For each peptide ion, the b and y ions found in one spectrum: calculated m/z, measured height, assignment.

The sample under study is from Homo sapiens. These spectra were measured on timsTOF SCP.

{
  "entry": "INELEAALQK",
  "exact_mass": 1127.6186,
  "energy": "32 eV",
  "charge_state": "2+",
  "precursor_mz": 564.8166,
  "ions": [[357.177,100,"b3"],[470.261,38,"b4"],[659.372,55,"y6"],[772.456,31,"y7"],[854.462,61,"b8"],[901.499,66,"y8"],[1015.542,32,"y9"]]
}

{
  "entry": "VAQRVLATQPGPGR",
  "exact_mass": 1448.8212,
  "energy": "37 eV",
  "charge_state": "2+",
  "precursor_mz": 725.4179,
  "ions": [[483.267,100,"y5"],[554.341,46,"b5"],[712.374,22,"y7"],[783.411,44,"y8"],[967.568,46,"b9"],[995.563,36,"y10"]]
}

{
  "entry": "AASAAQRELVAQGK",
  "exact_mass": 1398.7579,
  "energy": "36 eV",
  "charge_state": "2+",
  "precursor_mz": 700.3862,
  "ions": [[332.193,35,"y3"],[403.230,100,"y4"],[502.298,75,"y5"],[615.382,64,"y6"],[656.347,78,"b7"],[785.390,78,"b8"],[898.474,63,"b9"],[997.543,50,"b10"],[1028.585,78,"y9"],[1068.580,69,"b11"],[1170.659,45,"y11"],[1196.638,48,"b12"]]
}

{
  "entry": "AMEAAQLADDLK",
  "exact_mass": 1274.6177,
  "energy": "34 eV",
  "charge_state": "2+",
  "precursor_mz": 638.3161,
  "ions": [[260.197,47,"y2"],[332.127,22,"b3"],[375.224,29,"y3"],[403.165,33,"b4"],[474.202,48,"b5"],[490.251,33,"y4"],[561.288,100,"y5"],[602.260,38,"b6"],[674.372,89,"y6"],[715.344,32,"b7"],[786.381,28,"b8"],[802.430,84,"y7"],[873.468,51,"y8"],[944.505,74,"y9"],[1073.547,20,"y10"]]
}

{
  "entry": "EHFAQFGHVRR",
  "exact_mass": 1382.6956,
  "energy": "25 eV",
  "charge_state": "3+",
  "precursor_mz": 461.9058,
  "ions": [[267.109,37,"b2"],[386.222,50,"y6^2+"],[414.177,26,"b3"],[450.252,42,"y7^2+"],[485.770,43,"y8^2+"],[559.304,100,"y9^2+"],[624.369,37,"y5"]]
}

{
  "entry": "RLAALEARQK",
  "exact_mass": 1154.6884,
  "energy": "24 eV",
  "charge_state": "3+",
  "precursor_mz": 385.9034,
  "ions": [[251.658,62,"y4^2+"],[341.230,49,"b3"],[412.267,100,"b4"],[441.269,66,"b8^2+"],[502.310,57,"y4"],[525.351,64,"b5"],[631.352,69,"y5"],[744.436,44,"y6"]]
}

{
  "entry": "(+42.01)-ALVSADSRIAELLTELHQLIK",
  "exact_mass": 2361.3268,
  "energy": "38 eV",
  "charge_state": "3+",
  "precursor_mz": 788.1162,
  "ions": [[227.139,56,"b2"],[326.207,59,"b3"],[413.239,39,"b4"],[491.290,49,"y8^2+"],[501.340,35,"y4"],[578.304,49,"b11^2+"],[634.846,69,"b12^2+"],[638.398,5,"y5"],[668.895,57,"y11^2+"],[686.336,34,"b7"],[741.912,100,"b14^2+"],[751.482,22,"y6"],[880.525,41,"y7"],[882.523,64,"y15^2+"],[975.555,49,"y17^2+"],[981.573,26,"y8"],[1019.071,34,"y18^2+"],[1026.558,29,"b10"],[1068.605,52,"y19^2+"],[1094.657,47,"y9"],[1155.600,26,"b11"],[1268.684,23,"b12"]]
}

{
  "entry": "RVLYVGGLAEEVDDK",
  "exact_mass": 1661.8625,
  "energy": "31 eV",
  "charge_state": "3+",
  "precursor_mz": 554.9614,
  "ions": [[262.140,43,"y2"],[344.711,60,"b6^2+"],[369.261,10,"b3"],[373.221,42,"b7^2+"],[377.167,53,"y3"],[429.763,66,"b8^2+"],[465.282,37,"b9^2+"],[476.235,29,"y4"],[532.324,74,"b4"],[605.278,82,"y5"],[631.393,38,"b5"],[688.414,26,"b6"],[704.354,49,"y13^2+"],[734.320,58,"y6"],[745.436,100,"b7"],[805.357,39,"y7"],[858.520,29,"b8"],[929.557,17,"b9"],[975.463,15,"y9"],[1032.484,34,"y10"]]
}

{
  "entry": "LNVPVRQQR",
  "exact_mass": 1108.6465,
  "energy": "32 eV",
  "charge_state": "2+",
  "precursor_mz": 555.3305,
  "ions": [[228.134,99,"b2"],[303.178,76,"y2"],[327.203,82,"b3"],[424.255,48,"b4"],[431.236,56,"y3"],[587.337,81,"y4"],[679.425,100,"b6"],[783.458,80,"y6"],[935.542,55,"b8"]]
}

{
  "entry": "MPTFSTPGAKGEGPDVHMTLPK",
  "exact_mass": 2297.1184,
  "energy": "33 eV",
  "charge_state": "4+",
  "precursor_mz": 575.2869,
  "ions": [[244.166,100,"y2"],[330.148,66,"b3"],[363.702,44,"y6^2+"],[413.236,61,"y7^2+"],[477.217,57,"b4"],[589.338,44,"y5"],[612.308,44,"y11^2+"],[665.296,41,"b6"],[704.866,100,"y13^2+"],[726.397,46,"y6"],[768.896,86,"y15^2+"],[817.422,54,"y16^2+"],[825.465,37,"y7"],[867.946,57,"y17^2+"],[911.462,55,"y18^2+"],[1094.566,44,"y10"]]
}

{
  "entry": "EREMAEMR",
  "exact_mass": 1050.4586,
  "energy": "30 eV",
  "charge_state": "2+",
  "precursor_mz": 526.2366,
  "ions": [[286.151,50,"b2"],[306.159,63,"y2"],[415.194,54,"b3"],[435.202,64,"y3"],[506.239,100,"y4"],[546.234,45,"b4"],[617.271,57,"b5"],[637.280,24,"y5"],[746.314,60,"b6"],[766.322,78,"y6"],[877.354,20,"b7"],[922.423,35,"y7"]]
}

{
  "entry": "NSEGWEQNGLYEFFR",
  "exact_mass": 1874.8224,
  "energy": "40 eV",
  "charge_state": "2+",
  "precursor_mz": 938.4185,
  "ions": [[322.187,46,"y2"],[331.125,60,"b3"],[388.146,90,"b4"],[469.256,100,"y3"],[574.226,50,"b5"],[598.298,56,"y4"],[703.268,40,"b6"],[761.362,96,"y5"],[831.327,21,"b7"],[874.446,71,"y6"],[931.467,19,"y7"],[945.370,37,"b8"],[1045.510,53,"y8"],[1173.569,12,"y9"],[1302.611,36,"y10"],[1488.691,59,"y11"],[1554.650,13,"b13"]]
}

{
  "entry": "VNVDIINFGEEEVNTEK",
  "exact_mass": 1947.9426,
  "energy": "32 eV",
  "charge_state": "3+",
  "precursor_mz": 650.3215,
  "ions": [[428.214,70,"b4"],[491.246,78,"y4"],[517.735,100,"y9^2+"],[541.298,76,"b5"],[590.314,30,"y5"],[591.270,94,"y10^2+"],[654.382,28,"b6"],[719.357,44,"y6"],[768.425,55,"b7"],[848.400,62,"y7"],[977.442,30,"y8"],[1034.464,40,"y9"]]
}